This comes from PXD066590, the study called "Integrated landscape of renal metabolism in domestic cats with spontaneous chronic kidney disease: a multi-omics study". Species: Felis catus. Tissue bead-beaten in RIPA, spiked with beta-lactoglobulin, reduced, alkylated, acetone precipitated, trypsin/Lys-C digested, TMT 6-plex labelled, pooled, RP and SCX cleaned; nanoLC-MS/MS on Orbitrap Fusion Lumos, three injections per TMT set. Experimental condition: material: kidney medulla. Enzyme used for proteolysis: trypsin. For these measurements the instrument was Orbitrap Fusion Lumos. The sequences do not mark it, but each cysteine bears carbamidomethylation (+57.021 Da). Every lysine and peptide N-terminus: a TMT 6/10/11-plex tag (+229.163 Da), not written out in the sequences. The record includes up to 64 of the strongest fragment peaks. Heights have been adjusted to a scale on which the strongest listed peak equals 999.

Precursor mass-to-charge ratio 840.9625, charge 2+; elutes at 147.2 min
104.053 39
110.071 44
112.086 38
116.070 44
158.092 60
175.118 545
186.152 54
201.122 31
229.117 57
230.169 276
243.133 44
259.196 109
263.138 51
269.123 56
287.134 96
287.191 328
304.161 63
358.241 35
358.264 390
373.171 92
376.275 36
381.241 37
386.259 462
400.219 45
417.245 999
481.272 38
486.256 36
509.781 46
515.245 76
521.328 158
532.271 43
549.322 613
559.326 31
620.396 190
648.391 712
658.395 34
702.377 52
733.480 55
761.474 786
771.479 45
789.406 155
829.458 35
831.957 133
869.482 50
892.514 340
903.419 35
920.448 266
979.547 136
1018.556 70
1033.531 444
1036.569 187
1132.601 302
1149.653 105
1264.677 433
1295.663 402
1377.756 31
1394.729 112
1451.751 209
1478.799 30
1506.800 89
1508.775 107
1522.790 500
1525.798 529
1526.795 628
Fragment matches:
y_1 +R: 175.12
y_2 +E: 304.16
y_3 +L: 417.25
y_4 +D: 532.27
y_6 +GL: 702.38
y_7 +S: 789.41
y_8 +M: 920.45
y_9 +L: 1033.53
y_10 +V: 1132.60
y_11 +Y: 1295.66
y_12 +V: 1394.73
b_1 +G: 287.19
b_2 +V: 386.26
b_3 +Y: 549.32
b_4 +V: 648.39
b_5 +L: 761.47
b_6 +M: 892.51
b_7 +S: 979.55
b_8 +G: 1036.57
b_9 +L: 1149.65
b_10 +D: 1264.68
b_11 +L: 1377.76
b_12 +E: 1506.80
y_1-NH3: 158.09
y_2-NH3: 287.13
y_3-NH3: 400.22
y_4-NH3: 515.25
y_8-NH3: 903.42
b_8-H2O: 1018.56
a_1: 259.20
a_2: 358.26
a_3: 521.33
a_4: 620.40
a_5: 733.48
a_12: 1478.80
parent-H2O^2+: 831.96
internal-LD-CO: 201.12
internal-LD: 229.12
internal-LE: 243.13
internal-VY: 263.14
internal-SGLD: 373.17
imm(M): 104.05
imm(R-NH3): 112.09
whole tag: 230.17
Peptide call: GVYVLMSGLDLER (secure)
Formula: C72[13C]4H126N17[15N]O22S
Monoisotopic mass: 1679.9119 Da
Error: -0.9 ppm
Intensity explained: 79%
Bonds covered: 12 of 12
Protein: Isovaleryl-CoA dehydrogenase, mitochondrial (IVD, A0ABI7Y7Z3)
Residues: 278-290
Species: Felis catus